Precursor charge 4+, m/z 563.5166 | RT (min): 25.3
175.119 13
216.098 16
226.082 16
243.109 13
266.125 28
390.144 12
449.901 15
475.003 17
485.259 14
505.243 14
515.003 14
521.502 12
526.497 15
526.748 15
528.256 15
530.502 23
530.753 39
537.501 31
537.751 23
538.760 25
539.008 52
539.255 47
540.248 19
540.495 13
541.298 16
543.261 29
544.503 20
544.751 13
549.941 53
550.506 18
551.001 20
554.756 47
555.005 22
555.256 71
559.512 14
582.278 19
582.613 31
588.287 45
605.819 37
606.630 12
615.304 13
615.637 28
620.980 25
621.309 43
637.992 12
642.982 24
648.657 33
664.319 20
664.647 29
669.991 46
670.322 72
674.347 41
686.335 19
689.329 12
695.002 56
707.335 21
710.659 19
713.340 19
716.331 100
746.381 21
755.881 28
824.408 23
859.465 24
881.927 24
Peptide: NQM[Oxidation]VN[Deamidated]HYHEIKDREHQR
ID confidence: 95%
Elemental formula: C93H143N33O31S
Calculated monoisotopic mass: 2250.0348 Da
Error: +1.1 ppm
Cleavages seen: 9 of 16
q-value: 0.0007
Species: Drosophila melanogaster
Precursor neutral mass: 2250.037 Da
Residues the ladder does not order: N1-Q2, I10-Q16
Explained peaks: 670.322 is y15^3+; 549.941 is y12^3+; 588.287 is y13^3+; 621.309 is y14^3+; 674.347 is y10^2+; 605.819 is y9^2+; 543.261 is YHEI internal; 755.881 is y11^2+; 881.927 is y13^2+; 824.408 is y12^2+; 541.298 is y8^2+; 226.082 is b2-NH3; 449.901 is y10^3+; 243.109 is b2; 175.119 is y1; 390.144 is b3

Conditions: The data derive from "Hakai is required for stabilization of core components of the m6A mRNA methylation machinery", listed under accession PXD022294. Sampled organism(s): Drosophila melanogaster. Recorded for this sample: strain: S2R+; material: cells; genotype: control knockdown (lacZ dsRNA). Digestion of the proteins employed trypsin. Data were collected with HCD fragmentation on Q Exactive Plus.